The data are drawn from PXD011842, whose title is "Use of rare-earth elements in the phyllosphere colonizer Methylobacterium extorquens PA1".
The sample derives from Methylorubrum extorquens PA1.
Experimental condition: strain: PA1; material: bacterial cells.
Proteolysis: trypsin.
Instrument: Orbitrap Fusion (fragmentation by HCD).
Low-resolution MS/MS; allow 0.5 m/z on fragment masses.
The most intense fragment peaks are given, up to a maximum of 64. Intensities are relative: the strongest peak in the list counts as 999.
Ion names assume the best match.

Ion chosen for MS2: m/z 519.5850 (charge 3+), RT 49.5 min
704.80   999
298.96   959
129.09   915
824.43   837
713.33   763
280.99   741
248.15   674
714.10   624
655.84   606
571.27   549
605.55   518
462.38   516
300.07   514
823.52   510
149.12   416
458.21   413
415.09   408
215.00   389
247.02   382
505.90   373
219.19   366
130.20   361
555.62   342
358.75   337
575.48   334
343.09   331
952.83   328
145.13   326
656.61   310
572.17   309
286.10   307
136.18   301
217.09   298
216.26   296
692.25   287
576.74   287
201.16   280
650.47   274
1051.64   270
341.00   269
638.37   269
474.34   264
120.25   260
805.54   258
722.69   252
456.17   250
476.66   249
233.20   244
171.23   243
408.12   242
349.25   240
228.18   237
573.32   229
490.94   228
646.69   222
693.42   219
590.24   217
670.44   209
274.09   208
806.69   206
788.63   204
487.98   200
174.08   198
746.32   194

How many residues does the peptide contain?
13 residues in total.

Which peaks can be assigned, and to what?
y1-18 129.09; y6 824.43; y12(2+) 713.33; y2 248.15; y11(2+) 655.84; y10(2+) 605.55; b2 247.02; y9(2+) 576.74; y8 1051.64; y5 638.37; y7(2+) 476.66

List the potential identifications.
  MDTGTVKWFNETK - 99%